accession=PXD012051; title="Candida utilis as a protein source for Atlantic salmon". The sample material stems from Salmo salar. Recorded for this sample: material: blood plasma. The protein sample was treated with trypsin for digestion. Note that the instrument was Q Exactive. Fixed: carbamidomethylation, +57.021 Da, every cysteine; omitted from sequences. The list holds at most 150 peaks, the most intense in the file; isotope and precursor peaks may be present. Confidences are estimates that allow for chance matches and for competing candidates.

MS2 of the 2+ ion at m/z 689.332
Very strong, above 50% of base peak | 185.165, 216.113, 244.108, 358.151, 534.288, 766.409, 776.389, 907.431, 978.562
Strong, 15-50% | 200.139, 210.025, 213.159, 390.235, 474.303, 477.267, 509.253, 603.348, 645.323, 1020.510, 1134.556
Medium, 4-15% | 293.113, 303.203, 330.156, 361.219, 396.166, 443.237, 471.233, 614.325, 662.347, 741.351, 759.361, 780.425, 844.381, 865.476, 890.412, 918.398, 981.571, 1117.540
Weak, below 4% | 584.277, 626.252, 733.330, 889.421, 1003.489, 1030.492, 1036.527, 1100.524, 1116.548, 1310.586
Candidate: GWNLMNQGSSGVK
Assignment confidence: secure, 99%
Modified residues: none
Molecular formula: C58H92N18O19S
Calculated mass: 1376.6507 Da
Share of listed intensity explained: 59%
Order not fixed by the main ion series: G1-W2, G11-K13
Peaks accounted for: a_2 (216.113); b_2 (244.108); y_3 (303.203); a_3 (330.156); b_3 (358.151); y_4 (390.235); a_4 (443.237); b_4 (471.233); y_5 (477.267); y_6 (534.288); y_7-17 (645.323); y_7 (662.347); y_8-17 (759.361); y_8 (776.389); b_7 (844.381); y_9-18 (889.421); y_9-17 (890.412); y_9 (907.431); y_10-17 (1003.489); y_10 (1020.510); y_11-18 (1116.548); y_11-17 (1117.540); y_11 (1134.556)